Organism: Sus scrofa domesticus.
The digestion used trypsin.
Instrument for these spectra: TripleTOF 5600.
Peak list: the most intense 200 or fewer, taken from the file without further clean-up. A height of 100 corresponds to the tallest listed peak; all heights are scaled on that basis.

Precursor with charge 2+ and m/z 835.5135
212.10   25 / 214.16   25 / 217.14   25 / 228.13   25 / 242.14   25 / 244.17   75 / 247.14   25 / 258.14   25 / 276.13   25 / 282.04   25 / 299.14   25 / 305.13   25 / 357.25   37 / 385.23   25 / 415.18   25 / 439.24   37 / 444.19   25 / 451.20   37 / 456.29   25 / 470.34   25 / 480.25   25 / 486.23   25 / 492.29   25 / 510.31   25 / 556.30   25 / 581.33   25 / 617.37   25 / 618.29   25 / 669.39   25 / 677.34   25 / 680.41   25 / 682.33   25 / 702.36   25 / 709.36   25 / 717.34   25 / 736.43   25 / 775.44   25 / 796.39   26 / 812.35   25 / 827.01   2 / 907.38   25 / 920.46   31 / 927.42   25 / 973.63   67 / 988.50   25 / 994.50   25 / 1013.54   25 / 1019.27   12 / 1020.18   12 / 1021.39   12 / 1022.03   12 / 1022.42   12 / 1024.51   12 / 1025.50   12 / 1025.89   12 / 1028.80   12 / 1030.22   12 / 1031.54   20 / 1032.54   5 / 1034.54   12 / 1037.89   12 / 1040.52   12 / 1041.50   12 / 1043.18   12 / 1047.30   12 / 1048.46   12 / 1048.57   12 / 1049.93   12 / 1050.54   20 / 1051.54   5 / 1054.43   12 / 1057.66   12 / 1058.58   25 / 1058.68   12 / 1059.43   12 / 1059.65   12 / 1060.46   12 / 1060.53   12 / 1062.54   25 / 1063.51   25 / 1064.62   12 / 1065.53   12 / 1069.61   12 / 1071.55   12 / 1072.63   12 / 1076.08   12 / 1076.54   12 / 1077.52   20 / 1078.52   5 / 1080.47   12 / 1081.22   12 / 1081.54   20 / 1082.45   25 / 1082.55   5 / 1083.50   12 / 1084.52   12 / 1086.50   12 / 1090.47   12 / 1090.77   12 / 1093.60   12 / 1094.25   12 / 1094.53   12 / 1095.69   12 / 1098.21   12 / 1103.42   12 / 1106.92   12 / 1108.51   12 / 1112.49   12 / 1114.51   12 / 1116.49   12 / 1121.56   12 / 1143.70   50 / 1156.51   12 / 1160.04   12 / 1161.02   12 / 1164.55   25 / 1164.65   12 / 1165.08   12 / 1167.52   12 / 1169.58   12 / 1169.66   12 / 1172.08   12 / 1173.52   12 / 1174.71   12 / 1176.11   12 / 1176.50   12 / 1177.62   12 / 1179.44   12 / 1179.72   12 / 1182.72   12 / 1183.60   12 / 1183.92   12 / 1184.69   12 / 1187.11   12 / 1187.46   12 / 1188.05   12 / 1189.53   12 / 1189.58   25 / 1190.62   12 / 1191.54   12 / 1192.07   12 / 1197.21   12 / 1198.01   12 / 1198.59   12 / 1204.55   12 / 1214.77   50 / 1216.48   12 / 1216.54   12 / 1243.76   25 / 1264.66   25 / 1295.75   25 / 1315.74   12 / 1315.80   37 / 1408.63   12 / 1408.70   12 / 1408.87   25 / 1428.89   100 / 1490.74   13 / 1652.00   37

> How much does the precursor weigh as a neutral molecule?
1669.012 Da [(m/z − 1.00728) × 2].

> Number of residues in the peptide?
Residues: 15.

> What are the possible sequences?
  QILTAAVLYNIILPK (prob. 95%)

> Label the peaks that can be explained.
ion	m/z
y13	1428.89
y2	244.17
y10	1143.70
y11	1214.77
y3	357.25
y12	1315.80
b4	456.29
y4	470.34
b6-17	581.33
b7-17	680.41
b12-18	1295.75
b13-18	1408.87
b10-18	1069.61
p-17(2+)	827.01

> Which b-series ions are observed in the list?
b4.

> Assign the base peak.
m/z 1428.89: y13, the last 13 residues (LTAAVLYNIILPK), charge 1+.